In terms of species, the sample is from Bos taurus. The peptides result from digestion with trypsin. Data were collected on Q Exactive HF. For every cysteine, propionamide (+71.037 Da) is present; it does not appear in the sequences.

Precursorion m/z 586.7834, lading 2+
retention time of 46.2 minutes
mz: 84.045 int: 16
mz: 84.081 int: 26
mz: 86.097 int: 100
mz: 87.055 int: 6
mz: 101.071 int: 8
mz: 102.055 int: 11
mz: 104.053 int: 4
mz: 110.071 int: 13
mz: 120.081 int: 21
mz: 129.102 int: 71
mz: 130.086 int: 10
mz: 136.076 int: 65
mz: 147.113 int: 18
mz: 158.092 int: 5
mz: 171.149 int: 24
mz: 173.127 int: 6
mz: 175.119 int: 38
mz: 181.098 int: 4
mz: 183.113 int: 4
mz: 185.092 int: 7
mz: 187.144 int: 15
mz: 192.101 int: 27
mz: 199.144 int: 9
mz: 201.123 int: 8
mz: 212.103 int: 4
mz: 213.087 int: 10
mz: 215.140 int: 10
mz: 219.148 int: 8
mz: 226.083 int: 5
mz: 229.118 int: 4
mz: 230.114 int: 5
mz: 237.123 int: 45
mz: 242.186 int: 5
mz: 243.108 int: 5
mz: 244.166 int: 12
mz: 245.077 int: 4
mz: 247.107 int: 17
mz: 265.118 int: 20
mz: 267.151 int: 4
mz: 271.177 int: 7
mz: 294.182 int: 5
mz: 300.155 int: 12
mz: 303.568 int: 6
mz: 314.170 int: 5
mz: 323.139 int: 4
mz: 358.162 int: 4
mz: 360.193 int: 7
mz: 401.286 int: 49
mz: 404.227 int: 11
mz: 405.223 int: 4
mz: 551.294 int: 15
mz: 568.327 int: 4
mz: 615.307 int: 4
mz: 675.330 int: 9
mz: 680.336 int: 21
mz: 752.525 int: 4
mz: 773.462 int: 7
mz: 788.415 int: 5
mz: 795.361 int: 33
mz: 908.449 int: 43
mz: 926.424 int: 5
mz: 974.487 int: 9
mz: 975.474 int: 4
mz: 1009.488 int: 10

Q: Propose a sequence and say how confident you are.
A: YTLDEFGTAR, 99%

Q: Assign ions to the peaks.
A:
y1: 175.12
y4: 404.23
y5: 551.29
y6: 680.34
y7: 795.36
y8: 908.45
y9: 1009.49
b2: 265.12
y1-NH3: 158.09
b2-H2O: 247.11
b3-H2O: 360.19
a2: 237.12
int. TL-CO: 187.14
int. LD-CO: 201.12
int. GTA-H2O: 212.10
int. TL: 215.14
int. LD: 229.12
int. GTA: 230.11
int. DE: 245.08
int. LDE: 358.16
imm(E-H2O): 84.05
imm(L/I): 86.10
imm(E): 102.06
imm(F): 120.08
imm(Y): 136.08

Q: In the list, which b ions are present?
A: b2.

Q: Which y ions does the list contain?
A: y1, y4, y5, y6, y7, y8 and y9.

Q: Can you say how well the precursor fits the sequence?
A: Expected m/z 586.7828; deviation +1.1 ppm.

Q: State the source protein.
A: Conserved oligomeric Golgi complex subunit 6 (COG6, Q3SZI7), residues 264 to 273.